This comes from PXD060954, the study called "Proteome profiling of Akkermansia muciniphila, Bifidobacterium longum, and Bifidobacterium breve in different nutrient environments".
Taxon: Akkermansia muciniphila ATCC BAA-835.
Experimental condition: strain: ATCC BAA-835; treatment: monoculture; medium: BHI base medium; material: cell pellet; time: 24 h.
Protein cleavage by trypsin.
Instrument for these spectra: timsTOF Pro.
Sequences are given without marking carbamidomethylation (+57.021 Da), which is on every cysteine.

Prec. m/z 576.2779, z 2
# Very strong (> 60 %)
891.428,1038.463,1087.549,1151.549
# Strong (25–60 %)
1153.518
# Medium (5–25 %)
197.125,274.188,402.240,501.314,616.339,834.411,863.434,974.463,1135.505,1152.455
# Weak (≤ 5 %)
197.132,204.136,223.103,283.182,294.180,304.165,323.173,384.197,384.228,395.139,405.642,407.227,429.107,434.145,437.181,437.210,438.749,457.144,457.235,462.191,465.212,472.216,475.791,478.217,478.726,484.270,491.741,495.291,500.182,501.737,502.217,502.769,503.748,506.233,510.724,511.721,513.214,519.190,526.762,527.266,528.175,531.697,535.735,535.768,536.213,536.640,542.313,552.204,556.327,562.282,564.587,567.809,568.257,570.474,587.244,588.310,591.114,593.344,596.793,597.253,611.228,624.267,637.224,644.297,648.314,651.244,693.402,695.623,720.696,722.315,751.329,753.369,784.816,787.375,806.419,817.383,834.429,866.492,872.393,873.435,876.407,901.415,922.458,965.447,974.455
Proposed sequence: LM[Oxidation]GW[Dioxidation]DVQVR
Assignment confidence: 0.90
Also possible: -
PTMs: oxidation on M2 and dioxidation on W4; Share of listed intensity explained: 53%; Backbone bonds with an ion: 7 of 8; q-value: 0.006; From protein: Transcription termination/antitermination protein NusA (nusA, B2UQQ4); Position in protein: 336-344; Species: Akkermansia muciniphila; Measured neutral mass: 1150.541 Da
Labelled peaks: {"274.188": "y2", "402.240": "y3", "437.210": "y7-H2O^2", "472.216": "b4-CH4SO", "501.314": "y4", "510.724": "y8-H2O^2", "536.213": "b4", "587.244": "b5-CH4SO", "616.339": "y5", "651.244": "b5", "817.383": "y6-NH3", "834.411": "y6", "873.435": "y7-H2O", "891.428": "y7", "974.463": "y8-CH4SO", "1038.463": "y8", "1151.549": "precursor"}